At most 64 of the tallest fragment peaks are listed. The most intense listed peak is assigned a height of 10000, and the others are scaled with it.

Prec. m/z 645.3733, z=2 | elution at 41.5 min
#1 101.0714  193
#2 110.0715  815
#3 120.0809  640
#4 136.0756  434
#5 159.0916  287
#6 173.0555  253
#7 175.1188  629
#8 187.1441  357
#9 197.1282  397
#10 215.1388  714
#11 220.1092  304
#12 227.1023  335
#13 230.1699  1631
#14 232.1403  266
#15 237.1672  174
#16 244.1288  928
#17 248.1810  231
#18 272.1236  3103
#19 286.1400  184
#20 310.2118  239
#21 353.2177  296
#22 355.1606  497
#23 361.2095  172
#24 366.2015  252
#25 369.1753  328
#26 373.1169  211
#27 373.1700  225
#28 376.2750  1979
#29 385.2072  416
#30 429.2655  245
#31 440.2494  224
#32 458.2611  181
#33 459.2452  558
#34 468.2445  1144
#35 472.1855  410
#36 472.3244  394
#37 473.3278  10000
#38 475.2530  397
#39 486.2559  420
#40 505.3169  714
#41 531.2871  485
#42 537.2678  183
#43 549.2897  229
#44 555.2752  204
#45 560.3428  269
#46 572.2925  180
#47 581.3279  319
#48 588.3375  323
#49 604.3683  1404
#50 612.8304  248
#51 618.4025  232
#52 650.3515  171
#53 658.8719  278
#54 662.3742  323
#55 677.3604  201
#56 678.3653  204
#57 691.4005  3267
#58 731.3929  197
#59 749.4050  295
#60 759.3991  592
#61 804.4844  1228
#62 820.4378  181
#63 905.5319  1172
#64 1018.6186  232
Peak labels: 376.28 y(1), 473.33 y(2), 604.37 y(3), 691.40 y(4), 804.48 y(5), 905.53 y(6), 1018.62 y(7), 173.06 b(2), 272.12 b(3), 385.21 b(4), 486.26 b(5), 468.24 b(5)-H2O, 581.33 b(6)-H2O, 244.13 a(3), 458.26 a(5), 187.14 internal LT-CO, 197.13 internal LT-H2O, 215.14 internal LT, 230.17 tag ion
Interpretation: DGVLTLSMPK[TMT6plex], probability 0.99
Modifications: a TMT 6/10/11-plex tag on K10 | Molecular formula: C54[13C]4H101N12[15N]O17S | Error: +4.4 ppm | Intensity explained: 67% | Protein: Hsp20/alpha crystallin family protein (DQK91_00595, A0A6P1ZPM8) | Taxon: Oceanidesulfovibrio marinus | Neutral mass: 1288.732 Da

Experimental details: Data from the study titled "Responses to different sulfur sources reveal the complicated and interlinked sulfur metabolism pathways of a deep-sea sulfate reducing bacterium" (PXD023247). Source species: Oceanidesulfovibrio marinus. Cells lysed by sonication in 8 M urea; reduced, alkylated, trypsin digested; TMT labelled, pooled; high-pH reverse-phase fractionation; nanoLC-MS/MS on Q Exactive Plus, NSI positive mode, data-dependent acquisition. Sample conditions: run type: fraction series; strain: CS1; material: cells. The peptides come from proteins digested with trypsin. Spectra were acquired by HCD fragmentation; the instrument was Q Exactive Plus.